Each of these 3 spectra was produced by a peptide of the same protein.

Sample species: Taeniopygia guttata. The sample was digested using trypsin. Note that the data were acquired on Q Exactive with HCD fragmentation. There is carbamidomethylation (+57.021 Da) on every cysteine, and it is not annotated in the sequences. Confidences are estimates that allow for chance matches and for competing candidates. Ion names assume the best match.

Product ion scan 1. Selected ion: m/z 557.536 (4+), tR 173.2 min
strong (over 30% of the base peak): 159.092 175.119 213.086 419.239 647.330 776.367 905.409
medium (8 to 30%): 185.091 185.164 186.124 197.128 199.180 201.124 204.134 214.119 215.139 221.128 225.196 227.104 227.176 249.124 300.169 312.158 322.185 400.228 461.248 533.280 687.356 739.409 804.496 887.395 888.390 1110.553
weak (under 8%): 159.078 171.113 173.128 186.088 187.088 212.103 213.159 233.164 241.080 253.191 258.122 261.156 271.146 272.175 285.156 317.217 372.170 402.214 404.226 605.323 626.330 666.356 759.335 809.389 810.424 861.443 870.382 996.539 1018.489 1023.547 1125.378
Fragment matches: 159.092 -> imm(W), 175.119 -> y1, 185.091 -> DP-28 internal, 185.164 -> VL-28 internal, 186.088 -> AN internal, 186.124 -> NV-28 internal, 212.103 -> NP internal, 213.086 -> DP internal, 213.159 -> VL internal, 214.119 -> NV internal, 227.104 -> PE internal, 258.122 -> WA internal, 272.175 -> LW-28 internal, 285.156 -> ANV internal, 300.169 -> LW internal, 322.185 -> y2, 400.228 -> b3, 402.214 -> y3-17, 419.239 -> y3, 533.280 -> y4, 605.323 -> b10(2+), 626.330 -> b5, 647.330 -> y5, 739.409 -> b6, 759.335 -> y6-17, 776.367 -> y6, 887.395 -> y7-18, 888.390 -> y7-17, 905.409 -> y7, 996.539 -> b8, 1018.489 -> y8, 1110.553 -> b9
Proposed sequence: RKDPELWANVLEENNPFR
Conf.: 99%

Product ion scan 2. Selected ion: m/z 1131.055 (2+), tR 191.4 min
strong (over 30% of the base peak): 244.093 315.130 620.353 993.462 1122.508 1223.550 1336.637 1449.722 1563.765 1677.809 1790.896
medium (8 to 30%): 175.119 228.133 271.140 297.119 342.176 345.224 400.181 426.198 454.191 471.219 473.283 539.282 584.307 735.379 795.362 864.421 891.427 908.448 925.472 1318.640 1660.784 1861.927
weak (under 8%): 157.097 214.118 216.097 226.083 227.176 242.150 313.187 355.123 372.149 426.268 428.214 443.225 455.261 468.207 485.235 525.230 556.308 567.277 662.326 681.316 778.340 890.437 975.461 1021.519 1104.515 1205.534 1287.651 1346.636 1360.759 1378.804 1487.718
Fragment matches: 157.097 -> b2, 175.119 -> y1, 214.118 -> VN internal, 216.097 -> NE-28 internal, 226.083 -> NE-18 internal, 227.176 -> LL internal, 228.133 -> LN internal, 244.093 -> NE internal, 271.140 -> b3, 297.119 -> NEA-18 internal, 315.130 -> NEA internal, 342.176 -> LNN internal, 345.224 -> y3, 400.181 -> b4, 428.214 -> NEAL internal, 443.225 -> a5, 454.191 -> b5-17, 455.261 -> LNNL internal, 471.219 -> b5, 473.283 -> y4, 556.308 -> a6, 567.277 -> b6-17, 584.307 -> b6, 620.353 -> y5, 681.316 -> b7-17, 735.379 -> y6, 795.362 -> b8-17, 864.421 -> y7, 908.448 -> b9-17, 925.472 -> b9, 975.461 -> y8-18, 993.462 -> y8, 1122.508 -> y9, 1205.534 -> y10-18, 1223.550 -> y10, 1318.640 -> y11-18, 1336.637 -> y11, 1449.722 -> y12, 1563.765 -> y13, 1660.784 -> y14-17, 1677.809 -> y14, 1790.896 -> y15, 1861.927 -> y16
Proposed sequence: GVNEALNNLLTEEEDFQGLR
Conf.: 99%

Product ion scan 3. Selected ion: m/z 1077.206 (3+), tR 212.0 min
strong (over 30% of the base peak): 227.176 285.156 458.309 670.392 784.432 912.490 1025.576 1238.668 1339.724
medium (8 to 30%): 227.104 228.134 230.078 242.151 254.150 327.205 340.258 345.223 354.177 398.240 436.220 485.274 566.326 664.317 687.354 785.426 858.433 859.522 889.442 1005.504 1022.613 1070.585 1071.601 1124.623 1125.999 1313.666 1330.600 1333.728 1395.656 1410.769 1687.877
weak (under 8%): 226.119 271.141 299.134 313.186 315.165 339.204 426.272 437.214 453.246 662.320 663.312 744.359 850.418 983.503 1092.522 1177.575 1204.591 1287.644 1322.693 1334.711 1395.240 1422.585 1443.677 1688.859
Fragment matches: 228.134 -> QV internal, 230.078 -> DN internal, 242.151 -> LQ internal, 285.156 -> b3, 315.165 -> TNV internal, 327.205 -> NIV internal, 345.223 -> y3, 398.240 -> b4, 453.246 -> LQNP internal, 458.309 -> y4, 485.274 -> b5, 566.326 -> b6-18, 670.392 -> y6, 784.432 -> y7, 912.490 -> y8, 1025.576 -> y9, 1238.668 -> y11, 1322.693 -> y12-17, 1330.600 -> b12, 1339.724 -> y12, 1410.769 -> y13, 1443.677 -> b13, 1687.877 -> y15
Proposed sequence: GQVLSVCVEEDNIVNYATNVLQNPDLGLR
Conf.: 99%

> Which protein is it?
Clathrin heavy chain (CLTCL1, A0A674GN64).